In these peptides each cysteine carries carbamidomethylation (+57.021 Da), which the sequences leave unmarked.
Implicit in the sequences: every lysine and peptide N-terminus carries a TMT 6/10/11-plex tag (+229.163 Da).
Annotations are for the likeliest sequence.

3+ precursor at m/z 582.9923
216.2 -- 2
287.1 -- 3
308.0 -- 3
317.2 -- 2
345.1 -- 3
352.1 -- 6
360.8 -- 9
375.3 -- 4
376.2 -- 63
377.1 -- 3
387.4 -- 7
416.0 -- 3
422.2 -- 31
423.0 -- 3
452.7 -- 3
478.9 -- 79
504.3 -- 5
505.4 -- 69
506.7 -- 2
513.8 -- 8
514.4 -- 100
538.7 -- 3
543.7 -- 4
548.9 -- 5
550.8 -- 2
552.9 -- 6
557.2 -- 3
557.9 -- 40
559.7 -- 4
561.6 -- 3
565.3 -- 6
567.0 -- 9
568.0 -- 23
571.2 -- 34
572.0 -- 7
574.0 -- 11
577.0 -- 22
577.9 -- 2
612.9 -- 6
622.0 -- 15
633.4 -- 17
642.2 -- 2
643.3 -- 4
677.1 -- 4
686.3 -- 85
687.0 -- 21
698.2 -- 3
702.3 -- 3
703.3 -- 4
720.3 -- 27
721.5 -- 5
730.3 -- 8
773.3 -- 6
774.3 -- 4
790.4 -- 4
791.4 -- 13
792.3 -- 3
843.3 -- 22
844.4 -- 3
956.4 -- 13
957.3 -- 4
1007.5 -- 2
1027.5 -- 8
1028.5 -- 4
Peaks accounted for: 376.2: y(1) +K, 633.4: y(3) +QE, 720.3: y(4) +S, 360.8: y(4)++, 791.4: y(5) +A, 452.7: y(6)++ +L, 730.3: b(5), 843.3: b(6) +L, 422.2: b(6)++, 956.4: b(7) +L, 478.9: b(7)++, 1027.5: b(8) +A, 514.4: b(8)++, 557.9: b(9)++ +S, 622.0: b(10)++ +Q, 686.3: b(11)++ +E, 703.3: y(4)-NH3, 505.4: y(2) or b(8)-H2O++, 577.0: prec-H2O+++, 377.1: y(1) iso1, 721.5: y(4) iso1, 792.3: y(5) iso1, 844.4: b(6) iso1, 957.3: b(7) iso1, 1028.5: b(8) iso1
Peptide call: EDGAQLLASQEK (firm)
Modified residues: only the fixed ones; Bonds covered: 7 of 11; Order taken from the database: E1-Q5

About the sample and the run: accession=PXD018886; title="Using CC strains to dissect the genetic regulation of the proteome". Origin (species): Mus musculus. Recorded for this sample: material: liver; strain: Collaborative Cross inbred strains (mixed); mixed: 10 Collaborative Cross mice of both sexes plus pooled reference channel. Peptides were generated by digestion with trypsin. Setup: Orbitrap Fusion Lumos, CID. Fragments were measured at unit resolution, so match them within 0.5 m/z.